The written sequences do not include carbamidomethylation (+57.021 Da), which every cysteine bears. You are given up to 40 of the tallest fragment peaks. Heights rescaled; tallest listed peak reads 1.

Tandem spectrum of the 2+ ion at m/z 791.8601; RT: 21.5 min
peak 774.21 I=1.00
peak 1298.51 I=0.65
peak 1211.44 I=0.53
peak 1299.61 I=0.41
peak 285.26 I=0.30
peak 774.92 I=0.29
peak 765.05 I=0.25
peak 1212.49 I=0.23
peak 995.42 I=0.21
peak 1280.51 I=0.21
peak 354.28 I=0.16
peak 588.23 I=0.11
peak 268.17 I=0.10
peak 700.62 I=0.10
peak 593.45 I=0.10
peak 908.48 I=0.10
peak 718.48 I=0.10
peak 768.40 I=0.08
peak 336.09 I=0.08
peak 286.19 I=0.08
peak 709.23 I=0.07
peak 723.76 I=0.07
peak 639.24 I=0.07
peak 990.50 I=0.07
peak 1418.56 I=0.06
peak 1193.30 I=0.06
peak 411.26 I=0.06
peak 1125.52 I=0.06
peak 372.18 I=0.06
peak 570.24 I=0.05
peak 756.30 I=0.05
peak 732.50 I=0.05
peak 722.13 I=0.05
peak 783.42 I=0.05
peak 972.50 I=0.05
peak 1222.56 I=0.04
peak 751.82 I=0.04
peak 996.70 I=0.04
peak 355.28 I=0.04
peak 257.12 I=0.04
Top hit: FHSSESGEEMTTLK - 99%
Elemental formula: C66H103N17O26S
Theoretical neutral mass: 1581.6981 Da
Precursor error: +4.8 ppm
Matched intensity: 58%
Backbone bonds with an ion: 8 of 13
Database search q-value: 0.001
Measured neutral mass: 1581.706 Da
Stretches of unproven order: S4-E5, M10-T11, T12-K14
Explained peaks: y12 (1298.51) | y11 (1211.44) | y12 isotope (1299.61) | b2 (285.26) | y11 isotope (1212.49) | y9 (995.42) | y12-H2O (1280.51) | b3-H2O (354.28) | b5 (588.23) | b2-NH3 (268.17) | y5 (593.45) | y8 (908.48) | y13++ (718.48) | b9 (990.50) | b3 (372.18) | b5-H2O (570.24) | b7 (732.50) | b9-H2O (972.50) | b11 (1222.56) | b3-H2O isotope (355.28) | a2 (257.12)

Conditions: Sample from Trypanosoma brucei. Sample conditions: material: cell lysate; treatment: affinity pull-down with TbUMSBP2 bait; extract: high-salt eluate, SDS-PAGE gel band, tryptic digest. The proteins underwent trypsin digestion. Spectra were acquired by CID fragmentation; the instrument was LTQ Orbitrap. The fragment scans are low resolution (about ±0.5 m/z).